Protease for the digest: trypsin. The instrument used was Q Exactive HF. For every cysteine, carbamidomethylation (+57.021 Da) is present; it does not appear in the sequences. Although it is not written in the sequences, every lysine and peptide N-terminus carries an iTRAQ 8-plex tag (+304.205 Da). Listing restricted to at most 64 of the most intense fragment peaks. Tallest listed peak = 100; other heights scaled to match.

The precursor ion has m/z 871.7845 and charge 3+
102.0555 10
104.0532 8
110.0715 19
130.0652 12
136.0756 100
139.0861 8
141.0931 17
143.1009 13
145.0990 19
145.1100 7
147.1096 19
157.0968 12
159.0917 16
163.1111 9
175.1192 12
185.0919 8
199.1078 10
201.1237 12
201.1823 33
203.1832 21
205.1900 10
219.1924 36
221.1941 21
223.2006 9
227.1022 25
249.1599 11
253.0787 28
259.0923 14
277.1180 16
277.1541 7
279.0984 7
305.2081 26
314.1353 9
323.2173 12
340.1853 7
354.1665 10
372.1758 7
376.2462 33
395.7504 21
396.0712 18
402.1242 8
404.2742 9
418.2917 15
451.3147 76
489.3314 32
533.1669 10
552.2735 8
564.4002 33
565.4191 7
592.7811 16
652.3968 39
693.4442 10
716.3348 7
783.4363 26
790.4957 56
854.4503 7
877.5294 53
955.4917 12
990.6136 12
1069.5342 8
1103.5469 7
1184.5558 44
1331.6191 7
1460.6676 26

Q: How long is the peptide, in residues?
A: It has 17 residues.

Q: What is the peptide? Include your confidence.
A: ALYMGDNDFEYISPEIK, 99%

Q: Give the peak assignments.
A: Imm-Y = 136.08, y1 = 451.31, y4 = 790.50, y5 = 877.53, b8 = 1184.56, b3 = 652.40, b1 = 376.25, y2 = 564.40, b2 = 489.33, b4 = 783.44, b10 = 1460.67, int PE = 227.10, y4++ = 395.75, int FE = 277.12, b6 = 955.49, int IS = 201.12, int SP-CO = 157.10, y6 = 990.61, int LY-CO = 249.16, y3 = 693.44, int PE-CO = 199.11, Imm-E = 102.06, int SPE = 314.14, int SP = 185.09, b7 = 1069.53, int GDND = 402.12, Imm-M = 104.05, b9 = 1331.62, int LY = 277.15, int PEI = 340.19